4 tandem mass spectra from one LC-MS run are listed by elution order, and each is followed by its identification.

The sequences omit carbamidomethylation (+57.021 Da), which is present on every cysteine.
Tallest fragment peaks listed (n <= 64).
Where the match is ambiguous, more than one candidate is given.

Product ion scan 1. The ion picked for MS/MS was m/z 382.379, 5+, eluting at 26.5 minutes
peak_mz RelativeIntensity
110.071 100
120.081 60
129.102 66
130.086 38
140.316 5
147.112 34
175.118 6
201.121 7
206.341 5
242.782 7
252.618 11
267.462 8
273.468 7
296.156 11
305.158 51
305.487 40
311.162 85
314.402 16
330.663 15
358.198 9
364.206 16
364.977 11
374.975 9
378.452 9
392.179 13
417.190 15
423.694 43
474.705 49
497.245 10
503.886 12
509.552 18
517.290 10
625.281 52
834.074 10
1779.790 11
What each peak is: 110.071 -> immonium H, 129.102 -> y1-18, 120.081 -> immonium F, 625.281 -> y5, 474.705 -> y8(2+), 423.694 -> b7(2+), 130.086 -> y1-17, 147.112 -> y1, 509.552 -> b13(3+), 417.190 -> y7(2+), 330.663 -> b5(2+)
Plausible peptides:
1. HQEHKGEIDAHEDSFK selected as M+1: 90%
Theoretical neutral mass: 1905.8606 Da; Precursor neutral mass: 1906.859 Da (M+1 peak)

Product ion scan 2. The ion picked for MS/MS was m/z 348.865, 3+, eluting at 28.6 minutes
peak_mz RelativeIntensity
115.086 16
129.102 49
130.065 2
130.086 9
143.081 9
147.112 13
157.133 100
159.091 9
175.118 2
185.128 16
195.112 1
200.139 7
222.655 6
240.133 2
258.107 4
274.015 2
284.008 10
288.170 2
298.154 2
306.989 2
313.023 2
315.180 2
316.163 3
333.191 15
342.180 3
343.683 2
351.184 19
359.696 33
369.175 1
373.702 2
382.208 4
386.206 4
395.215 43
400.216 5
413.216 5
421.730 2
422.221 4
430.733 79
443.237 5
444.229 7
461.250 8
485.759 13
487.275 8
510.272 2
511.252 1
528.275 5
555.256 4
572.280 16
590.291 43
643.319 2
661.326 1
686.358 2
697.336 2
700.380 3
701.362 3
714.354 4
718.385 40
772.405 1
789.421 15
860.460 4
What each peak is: 157.133 -> a2, 430.733 -> y7(2+), 129.102 -> y1-18, 590.291 -> y4, 395.215 -> y6(2+), 718.385 -> y5, 359.696 -> y5(2+), 351.184 -> y5-17(2+), 115.086 -> internal AA-28, 185.128 -> b2, 572.280 -> y4-18, 789.421 -> y6, 333.191 -> y2, 147.112 -> y1, 130.086 -> y1-17, 143.081 -> internal AA, 159.091 -> immonium W, 487.275 -> y8(2+), 461.250 -> y3, 200.139 -> internal AK, 400.216 -> internal AAKE, 443.237 -> y3-18, 422.221 -> y7-17(2+), 860.460 -> y7, 258.107 -> internal EQ, 386.206 -> y6-18(2+), 700.380 -> y5-18, 701.362 -> y5-17, 316.163 -> y2-17, 421.730 -> y7-18(2+), 315.180 -> y2-18
Plausible peptides:
1. AIAAKEQWK: 99%
Theoretical neutral mass: 1043.5764 Da; Precursor neutral mass: 1043.573 Da

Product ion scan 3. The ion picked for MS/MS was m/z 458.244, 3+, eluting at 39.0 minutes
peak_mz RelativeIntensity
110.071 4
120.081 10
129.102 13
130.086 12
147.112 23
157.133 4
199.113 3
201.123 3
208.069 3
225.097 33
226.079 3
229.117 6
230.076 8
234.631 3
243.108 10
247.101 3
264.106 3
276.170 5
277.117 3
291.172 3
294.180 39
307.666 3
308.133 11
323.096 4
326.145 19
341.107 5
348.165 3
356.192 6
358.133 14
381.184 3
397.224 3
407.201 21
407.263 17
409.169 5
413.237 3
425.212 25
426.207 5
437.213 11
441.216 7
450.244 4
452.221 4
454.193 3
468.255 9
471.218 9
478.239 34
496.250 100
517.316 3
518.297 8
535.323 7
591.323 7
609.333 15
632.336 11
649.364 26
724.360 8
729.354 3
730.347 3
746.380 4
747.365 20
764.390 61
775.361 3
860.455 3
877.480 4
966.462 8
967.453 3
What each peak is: 496.250 -> b5, 764.390 -> y6, 294.180 -> y2, 478.239 -> b5-18, 225.097 -> b2, 649.364 -> y5, 425.212 -> b4, 147.112 -> y1, 407.201 -> b4-18, 747.365 -> y6-17, 326.145 -> b3, 407.263 -> y3, 609.333 -> b6, 358.133 -> internal DNQ, 129.102 -> y1-18, 130.086 -> y1-17, 632.336 -> y5-17, 308.133 -> b3-18, 120.081 -> immonium F, 243.108 -> internal NQ, 468.255 -> a5, 471.218 -> internal IDNQ, 724.360 -> b7, 518.297 -> y4-17, 230.076 -> internal DN, 966.462 -> b9, 535.323 -> y4, 591.323 -> b6-18, 356.192 -> internal NQI, 229.117 -> internal ID, 276.170 -> y2-18, 877.480 -> y7, 746.380 -> y6-18, 110.071 -> immonium H, 201.123 -> internal TV, 860.455 -> y7-17
Plausible peptides:
1. SHTVAIDNQIFK: 99%
Theoretical neutral mass: 1371.7147 Da; Precursor neutral mass: 1371.710 Da

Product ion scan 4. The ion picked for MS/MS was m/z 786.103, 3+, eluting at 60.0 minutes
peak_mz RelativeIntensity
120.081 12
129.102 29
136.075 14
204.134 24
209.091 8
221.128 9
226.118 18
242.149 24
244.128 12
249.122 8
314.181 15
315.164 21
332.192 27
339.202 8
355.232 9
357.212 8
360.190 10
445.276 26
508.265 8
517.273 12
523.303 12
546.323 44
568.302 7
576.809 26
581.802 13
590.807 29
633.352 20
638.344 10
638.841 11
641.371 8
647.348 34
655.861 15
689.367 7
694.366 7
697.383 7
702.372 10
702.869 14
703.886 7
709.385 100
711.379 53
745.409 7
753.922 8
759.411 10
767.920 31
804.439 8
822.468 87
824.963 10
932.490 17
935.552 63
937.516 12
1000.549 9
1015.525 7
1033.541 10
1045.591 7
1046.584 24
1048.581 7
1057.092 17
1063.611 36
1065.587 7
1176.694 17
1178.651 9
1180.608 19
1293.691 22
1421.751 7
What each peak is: 709.385 -> y6, 822.468 -> y7, 935.552 -> y8, 711.379 -> b11(2+), 546.323 -> y5, 1063.611 -> y9, 647.348 -> b10(2+), 767.920 -> b12(2+), 129.102 -> y1-18, 590.807 -> b9(2+), 332.192 -> y3, 445.276 -> y4, 204.134 -> y2, 1046.584 -> y9-17, 242.149 -> internal LQ, 1293.691 -> b10, 315.164 -> y3-17, 1180.608 -> b9, 226.118 -> b2-18, 1057.092 -> y17(2+), 1176.694 -> y10, 932.490 -> b7, 314.181 -> y3-18, 136.075 -> immonium Y, 702.869 -> b11-17(2+), 581.802 -> b9-18(2+), 120.081 -> immonium F, 244.128 -> b2, 523.303 -> y9-18(2+), 517.273 -> b8(2+), 638.841 -> b10-17(2+), 638.344 -> b10-18(2+), 759.411 -> b12-17(2+), 702.372 -> b11-18(2+), 1033.541 -> b8, 1000.549 -> y16(2+), 1178.651 -> precursor(2+), 355.232 -> internal LQL, 221.128 -> internal TF-28, 641.371 -> b5, 804.439 -> b6, 249.122 -> internal TF, 357.212 -> b3, 508.265 -> b8-18(2+), 339.202 -> b3-18, 1421.751 -> b11, 1048.581 -> y17-17(2+), 1045.591 -> y9-18, 1015.525 -> b8-18
Plausible peptides:
1. DKLQRYQTFLQLLYTLQGK: 99%
Theoretical neutral mass: 2355.2951 Da; Precursor neutral mass: 2355.287 Da

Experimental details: Organism of origin: Homo sapiens. For digestion, trypsin was used. Precursors were fragmented using HCD.